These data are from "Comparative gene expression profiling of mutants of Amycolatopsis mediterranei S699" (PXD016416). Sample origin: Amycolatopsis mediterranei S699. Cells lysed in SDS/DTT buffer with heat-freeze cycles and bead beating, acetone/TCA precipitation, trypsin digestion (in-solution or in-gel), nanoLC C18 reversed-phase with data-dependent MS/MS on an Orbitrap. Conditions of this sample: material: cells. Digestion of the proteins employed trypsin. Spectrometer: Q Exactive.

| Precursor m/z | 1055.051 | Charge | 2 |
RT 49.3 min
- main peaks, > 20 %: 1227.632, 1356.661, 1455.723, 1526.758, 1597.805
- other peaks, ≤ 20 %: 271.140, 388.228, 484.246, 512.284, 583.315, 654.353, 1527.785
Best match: AQAAAVAAVEPGVTAEAVDAAAR
Assignment confidence: 90%
Modified residues: none
Formula: C89H149N27O32
Calculated monoisotopic mass: 2108.0862 Da
Share of listed intensity explained: 93%
Backbone bonds with an ion: 7 of 22
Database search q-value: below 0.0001
Precursor neutral mass: 2108.087 Da
Residues whose order the peaks leave open: A1-A3, A4-V6, P11-D19, A20-R23
Explained peaks: 388.228 [y4], 1227.632 [y13], 1356.661 [y14], 1455.723 [y15], 1526.758 [y16], 1597.805 [y17], 271.140 [b3], 512.284 [b6], 583.315 [b7], 654.353 [b8]